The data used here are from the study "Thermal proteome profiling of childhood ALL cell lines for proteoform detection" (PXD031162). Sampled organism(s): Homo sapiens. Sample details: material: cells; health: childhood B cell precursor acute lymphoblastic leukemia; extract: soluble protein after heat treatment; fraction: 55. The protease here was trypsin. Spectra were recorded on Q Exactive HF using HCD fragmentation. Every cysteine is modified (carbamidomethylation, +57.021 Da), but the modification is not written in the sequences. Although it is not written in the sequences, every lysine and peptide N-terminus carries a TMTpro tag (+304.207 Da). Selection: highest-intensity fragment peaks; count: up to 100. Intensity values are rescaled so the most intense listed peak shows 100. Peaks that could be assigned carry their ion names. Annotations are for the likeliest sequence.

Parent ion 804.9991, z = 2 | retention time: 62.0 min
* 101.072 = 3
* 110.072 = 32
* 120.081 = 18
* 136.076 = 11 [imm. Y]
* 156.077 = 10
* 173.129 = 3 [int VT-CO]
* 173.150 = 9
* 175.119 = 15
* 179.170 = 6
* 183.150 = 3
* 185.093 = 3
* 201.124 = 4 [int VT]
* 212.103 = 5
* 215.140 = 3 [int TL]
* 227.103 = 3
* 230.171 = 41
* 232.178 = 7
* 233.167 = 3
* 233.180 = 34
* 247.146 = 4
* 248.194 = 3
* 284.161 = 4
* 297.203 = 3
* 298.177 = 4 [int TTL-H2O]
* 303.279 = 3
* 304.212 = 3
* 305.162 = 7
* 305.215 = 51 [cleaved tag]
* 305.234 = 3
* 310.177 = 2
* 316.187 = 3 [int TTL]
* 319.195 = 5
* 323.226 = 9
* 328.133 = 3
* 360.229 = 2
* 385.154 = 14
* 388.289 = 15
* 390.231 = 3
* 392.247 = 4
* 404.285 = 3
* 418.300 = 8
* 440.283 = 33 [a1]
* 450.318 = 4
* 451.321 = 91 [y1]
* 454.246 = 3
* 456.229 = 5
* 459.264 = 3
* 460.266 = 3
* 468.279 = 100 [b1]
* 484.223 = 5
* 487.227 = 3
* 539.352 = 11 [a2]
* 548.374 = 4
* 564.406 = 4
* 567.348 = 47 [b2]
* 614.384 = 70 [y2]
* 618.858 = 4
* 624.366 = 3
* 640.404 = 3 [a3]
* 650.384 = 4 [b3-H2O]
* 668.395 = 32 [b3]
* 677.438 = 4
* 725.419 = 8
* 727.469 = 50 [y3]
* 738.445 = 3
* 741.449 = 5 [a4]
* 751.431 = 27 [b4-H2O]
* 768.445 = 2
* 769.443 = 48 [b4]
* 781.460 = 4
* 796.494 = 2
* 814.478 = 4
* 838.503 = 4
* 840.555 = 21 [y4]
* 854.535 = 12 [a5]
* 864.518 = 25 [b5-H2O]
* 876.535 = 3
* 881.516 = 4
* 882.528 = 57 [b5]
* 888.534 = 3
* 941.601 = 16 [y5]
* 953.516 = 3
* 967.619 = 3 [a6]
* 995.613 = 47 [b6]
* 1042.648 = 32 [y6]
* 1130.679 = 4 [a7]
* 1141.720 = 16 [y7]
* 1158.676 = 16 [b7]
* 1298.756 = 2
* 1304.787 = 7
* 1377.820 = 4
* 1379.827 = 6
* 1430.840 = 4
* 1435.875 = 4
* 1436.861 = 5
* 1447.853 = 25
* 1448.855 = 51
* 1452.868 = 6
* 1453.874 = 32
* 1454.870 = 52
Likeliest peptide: YVTTLLYK
P(correct): 0.90
Competing matches: nothing close
Mods: only the fixed ones
Formula: C65[13C]14H127N11[15N]4O19
Precursor mass error: +3.3 ppm
Share of listed intensity explained: 60%
Backbone bonds with an ion: 7 of 7